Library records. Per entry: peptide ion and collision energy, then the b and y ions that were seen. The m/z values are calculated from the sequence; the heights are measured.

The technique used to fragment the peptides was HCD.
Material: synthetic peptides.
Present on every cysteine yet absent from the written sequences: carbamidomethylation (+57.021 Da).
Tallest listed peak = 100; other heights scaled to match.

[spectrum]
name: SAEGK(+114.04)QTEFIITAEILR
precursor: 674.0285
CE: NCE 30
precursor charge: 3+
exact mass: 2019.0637
Ion m/z|Abundance [%]|assignment
159.076|13.00|b2
175.119|8.00|y1
288.119|4.00|b3
288.203|4.00|y2
351.711|3.00|y6 2+
401.287|9.00|y3
408.253|4.00|y7 2+
408.696|1.00|b7 2+
473.217|4.00|b8 2+
530.330|23.00|y4
546.751|10.00|b9 2+
587.278|6.00|b5
601.367|45.00|y5
603.293|4.00|b10 2+
702.414|100.00|y6
710.359|2.00|b12 2+
715.337|6.00|b6
815.499|72.02|y7
838.473|1.00|y13 2+
866.983|1.00|y14 2+
928.583|16.00|y8
945.427|12.00|b8
1092.496|22.00|b9
1204.694|1.00|y10
1205.580|12.00|b10
1305.741|1.00|y11

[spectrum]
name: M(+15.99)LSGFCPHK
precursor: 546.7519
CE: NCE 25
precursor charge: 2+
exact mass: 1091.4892
Ion m/z|Abundance [%]|assignment
147.113|6.00|y1
261.127|37.99|b2
284.172|3.00|y2
348.159|11.00|b3
381.224|15.00|y3
416.692|5.00|y7 2+
541.255|8.00|y4
552.249|2.00|b5
688.324|6.00|y5
712.279|3.00|b6
745.345|33.01|y6
832.377|100.00|y7
945.461|11.00|y8
946.391|6.00|b8

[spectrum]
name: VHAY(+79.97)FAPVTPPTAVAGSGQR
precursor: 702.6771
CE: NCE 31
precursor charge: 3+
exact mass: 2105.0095
Ion m/z|Abundance [%]|assignment
175.119|2.00|y1
237.135|3.00|b2
308.172|2.00|b3
360.199|1.00|y3
433.683|2.00|b7 2+
472.251|10.00|y10 2+
504.252|9.00|y5
520.778|100.00|y11 2+
533.742|2.00|b9 2+
551.201|4.00|b4
571.302|3.00|y12 2+
575.290|12.00|y6
674.358|7.00|y7
698.270|8.00|b5
745.395|5.00|y8
769.307|37.01|b6
846.443|6.00|y9
866.360|1.00|b7
943.496|20.00|y10
965.428|9.00|b8
1040.548|15.00|y11
1066.476|6.00|b9
1141.596|2.00|y12

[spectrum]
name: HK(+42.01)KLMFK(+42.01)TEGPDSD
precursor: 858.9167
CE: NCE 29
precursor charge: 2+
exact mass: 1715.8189
Ion m/z|Abundance [%]|assignment
308.172|52.98|b2
433.157|60.99|y4
490.178|100.00|y5
614.331|14.00|b9 2+
619.221|13.00|y6
642.842|15.00|b10 2+
680.391|28.00|b5
720.268|30.00|y7
748.882|73.00|b12 2+
792.398|31.01|b13 2+
827.460|32.01|b6
890.374|9.00|y8
997.565|68.99|b7
1098.613|32.01|b8
1227.655|56.01|b9
1284.677|54.98|b10
1409.662|32.01|y12

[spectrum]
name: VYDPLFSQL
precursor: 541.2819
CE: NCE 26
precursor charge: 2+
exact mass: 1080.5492
Ion m/z|Abundance [%]|assignment
132.102|54.98|y1
260.160|24.00|y2
263.139|30.00|b2
347.193|47.00|y3
378.166|41.99|b3
475.219|15.00|b4
494.261|25.00|y4
588.303|64.99|b5
704.398|35.01|y6
735.371|100.00|b6
819.425|26.00|y7
822.403|16.00|b7
950.462|24.00|b8

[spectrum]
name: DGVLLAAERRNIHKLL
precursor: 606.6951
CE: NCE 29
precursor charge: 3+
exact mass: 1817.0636
Ion m/z|Abundance [%]|assignment
132.102|7.00|y1
173.056|7.00|b2
245.186|14.00|y2
272.124|31.01|b3
373.281|6.00|y3
385.208|7.00|b4
498.292|2.00|b5
541.309|3.00|b10 2+
569.329|8.00|b6
598.331|2.00|b11 2+
625.378|4.00|y10 2+
654.873|2.00|b12 2+
660.897|31.01|y11 2+
717.439|54.00|y12 2+
723.402|15.00|b13 2+
773.981|100.00|y13 2+
787.450|41.99|b14 2+
823.515|8.00|y14 2+
843.992|7.00|b15 2+
852.026|3.00|y15 2+

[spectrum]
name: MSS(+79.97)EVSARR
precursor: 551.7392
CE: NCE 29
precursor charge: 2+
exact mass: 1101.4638
Ion m/z|Abundance [%]|assignment
175.119|58.01|y1
219.080|16.00|b2
245.148|9.00|y4 2+
294.682|50.98|y5 2+
359.204|100.00|y6 2+
402.257|12.00|y3
442.703|49.00|y7 2+
486.219|11.00|y8 2+
489.289|45.00|y4
588.358|23.00|y5
717.400|24.00|y6
928.359|18.01|b8

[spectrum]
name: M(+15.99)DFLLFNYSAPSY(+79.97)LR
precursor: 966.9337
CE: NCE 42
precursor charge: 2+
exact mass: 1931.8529
Ion m/z|Abundance [%]|assignment
175.119|38.99|y1
263.070|85.99|b2
288.203|8.00|y2
410.138|100.00|b3
523.222|7.00|b4
715.317|37.01|y5
786.355|11.00|y6
873.387|16.00|y7
1036.450|9.00|y8
1150.493|8.00|y9
1297.561|9.00|y10
1410.645|4.00|y11

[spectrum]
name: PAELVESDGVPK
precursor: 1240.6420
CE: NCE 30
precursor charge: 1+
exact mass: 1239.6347
Ion m/z|Abundance [%]|assignment
169.097|10.00|b2
244.166|43.99|y2
298.140|68.02|b3
400.255|18.01|y4
411.224|100.00|b4
510.292|62.01|b5
515.282|8.00|y5
602.314|17.00|y6
639.335|45.00|b6
726.367|16.00|b7
731.357|18.01|y7
830.425|9.00|y8
841.394|34.01|b8
898.415|77.98|b9
943.509|6.00|y9
997.484|52.00|b10
1072.552|4.00|y10

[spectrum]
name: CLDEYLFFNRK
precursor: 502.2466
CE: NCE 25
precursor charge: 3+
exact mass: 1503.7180
Ion m/z|Abundance [%]|assignment
147.113|4.69|y1
274.122|10.94|b2
282.666|4.69|y4 2+
356.200|12.50|y5 2+
389.149|3.12|b3
412.742|4.69|y6 2+
417.257|6.25|y3
494.274|12.50|y7 2+
518.192|7.81|b4
558.795|14.06|y8 2+
564.325|23.44|y4
616.309|100.00|y9 2+
672.851|21.88|y10 2+
681.255|10.94|b5
711.394|26.56|y5
794.339|4.69|b6
824.478|4.69|y6

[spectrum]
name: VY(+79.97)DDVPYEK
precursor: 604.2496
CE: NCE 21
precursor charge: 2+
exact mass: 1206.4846
Ion m/z|Abundance [%]|assignment
147.113|11.00|y1
276.155|7.00|y2
343.105|42.99|b2
439.219|4.00|y3
458.132|11.00|b3
536.271|100.00|y4
573.159|49.00|b4
635.340|20.00|y5
672.228|47.00|b5
750.367|11.00|y6
769.280|3.00|b6
865.394|47.00|y7
932.344|3.00|b7
1061.386|6.00|b8
1108.423|28.00|y8

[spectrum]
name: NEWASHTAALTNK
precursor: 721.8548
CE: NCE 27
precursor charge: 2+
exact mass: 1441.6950
Ion m/z|Abundance [%]|assignment
147.113|15.38|y1
244.093|56.40|b2
261.156|30.76|y2
362.203|37.18|y3
428.238|2.56|y8 2+
430.172|52.59|b3
471.754|7.69|y9 2+
475.287|19.23|y4
484.715|2.56|b9 2+
501.209|25.63|b4
507.272|6.41|y10 2+
541.257|1.28|b10 2+
546.325|15.38|y5
588.241|7.69|b5
600.312|100.00|y11 2+
617.362|16.66|y6
664.833|15.38|y12 2+
718.409|32.06|y7
725.300|10.25|b6
826.348|12.82|b7
855.468|32.06|y8
897.385|11.54|b8
942.500|60.25|y9
968.422|24.35|b9
1013.537|64.11|y10
1081.506|26.93|b10
1182.554|11.54|b11
1199.617|28.20|y11
1296.597|6.41|b12

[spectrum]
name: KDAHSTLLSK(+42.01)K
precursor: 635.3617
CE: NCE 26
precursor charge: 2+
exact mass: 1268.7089
Ion m/z|Abundance [%]|assignment
147.113|43.99|y1
244.129|27.00|b2
315.166|11.00|b3
317.218|31.01|y2
404.250|43.99|y3
452.225|48.00|b4
478.282|21.00|y8 2+
513.801|62.99|y9 2+
517.334|18.99|y4
539.257|7.00|b5
562.309|41.99|b10 2+
571.314|100.00|y10 2+
731.466|24.00|y6
753.389|18.99|b7
818.498|66.02|y7
866.473|35.01|b8
953.505|20.00|b9
955.557|31.01|y8
1026.594|45.00|y9
1123.611|37.01|b10
1141.621|43.99|y10

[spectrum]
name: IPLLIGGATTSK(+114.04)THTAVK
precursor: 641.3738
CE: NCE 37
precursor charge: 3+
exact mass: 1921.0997
Ion m/z|Abundance [%]|assignment
147.113|42.99|y1
159.113|17.00|y3 2+
211.144|100.00|b2
246.181|12.00|y2
317.218|14.00|y3
324.228|64.01|b3
418.266|14.00|y4
437.312|21.00|b4
493.275|10.00|y8 2+
555.325|15.00|y5
594.323|8.00|y10 2+
629.841|5.00|y11 2+
656.373|18.99|y6
658.352|14.00|y12 2+
686.863|26.00|y13 2+
743.405|16.00|y14 2+
799.947|6.00|y15 2+
856.489|6.00|y16 2+
898.510|18.01|y7
985.543|29.00|y8
1086.590|21.00|y9
1187.638|17.00|y10
1372.718|16.00|y13